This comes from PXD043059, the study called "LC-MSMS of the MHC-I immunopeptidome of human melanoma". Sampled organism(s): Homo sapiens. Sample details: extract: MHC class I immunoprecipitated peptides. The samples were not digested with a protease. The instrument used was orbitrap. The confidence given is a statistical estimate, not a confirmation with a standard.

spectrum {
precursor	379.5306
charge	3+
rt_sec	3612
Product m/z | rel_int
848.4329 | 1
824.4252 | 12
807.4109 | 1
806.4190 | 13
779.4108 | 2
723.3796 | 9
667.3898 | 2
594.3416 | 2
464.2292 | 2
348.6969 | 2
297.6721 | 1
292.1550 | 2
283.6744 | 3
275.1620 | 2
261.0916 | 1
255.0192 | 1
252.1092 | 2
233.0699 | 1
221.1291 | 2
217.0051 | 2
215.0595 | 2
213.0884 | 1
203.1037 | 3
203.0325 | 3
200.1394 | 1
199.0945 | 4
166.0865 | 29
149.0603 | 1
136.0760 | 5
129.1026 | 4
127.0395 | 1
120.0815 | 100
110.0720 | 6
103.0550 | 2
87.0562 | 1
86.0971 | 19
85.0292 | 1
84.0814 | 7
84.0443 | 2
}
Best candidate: KTHNIETFF, very high
Mods: none | Monoisotopic mass: 1135.5662 Da | Precursor neutral mass: 1135.570 Da | Residues whose order the peaks leave open: K1-I5
Marked peaks: 166.0865 = y1+; 594.3416 = b5+; 297.6721 = b5++; 723.3796 = b6+; 824.4252 = b7+; 464.2292 = b4-NH3+; 806.4190 = b7-H2O+; 252.1092 = HN internal; 84.0443 = Imm-E-H2O; 84.0814 = Imm-K-NH3; 86.0971 = Imm-L/I; 87.0562 = Imm-N; 110.0720 = Imm-H; 120.0815 = Imm-F